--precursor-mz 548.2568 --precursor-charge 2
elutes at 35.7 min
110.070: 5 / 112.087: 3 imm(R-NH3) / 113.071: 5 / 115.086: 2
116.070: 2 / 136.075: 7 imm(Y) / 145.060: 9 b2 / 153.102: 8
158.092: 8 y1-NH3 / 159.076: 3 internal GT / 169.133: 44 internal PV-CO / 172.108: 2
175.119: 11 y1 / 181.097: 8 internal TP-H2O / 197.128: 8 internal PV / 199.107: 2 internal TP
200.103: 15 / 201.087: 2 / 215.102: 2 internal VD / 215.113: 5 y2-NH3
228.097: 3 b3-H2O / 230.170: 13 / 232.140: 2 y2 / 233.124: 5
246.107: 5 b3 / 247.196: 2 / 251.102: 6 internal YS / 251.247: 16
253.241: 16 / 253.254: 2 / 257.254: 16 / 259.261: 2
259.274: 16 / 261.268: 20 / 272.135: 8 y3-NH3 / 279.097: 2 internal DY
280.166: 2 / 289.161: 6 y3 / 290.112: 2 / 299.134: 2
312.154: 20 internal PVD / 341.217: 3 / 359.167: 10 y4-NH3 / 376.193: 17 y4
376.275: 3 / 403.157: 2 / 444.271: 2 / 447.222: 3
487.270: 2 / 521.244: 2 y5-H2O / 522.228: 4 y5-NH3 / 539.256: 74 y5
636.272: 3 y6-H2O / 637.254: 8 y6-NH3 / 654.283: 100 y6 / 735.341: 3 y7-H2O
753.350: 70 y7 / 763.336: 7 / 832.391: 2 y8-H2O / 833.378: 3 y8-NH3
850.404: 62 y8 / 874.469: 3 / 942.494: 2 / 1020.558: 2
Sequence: SGTPVDYSGGR (confidence 99%)
Theoretical neutral mass: 1094.4993 Da; Error: -0.2 ppm; Matched intensity: 74%; Protein match: Protein disulfide-isomerase (MGAL_10B011470, A0A8B6EJ02); Residues: 106-116; Organism: Mytilus galloprovincialis; Observed mass: 1094.499 Da

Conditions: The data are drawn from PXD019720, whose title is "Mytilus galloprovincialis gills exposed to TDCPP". Source organism: Mytilus galloprovincialis. Experimental condition: run type: fraction series; material: gills; mixed conditions: control, solvent control (acetone) and TDCPP 10 µg/L at 7 and 28 days; extract: high pH reversed-phase peptide fraction; fraction: fraction 4. The digest was prepared with trypsin. Measured on LTQ Orbitrap Elite.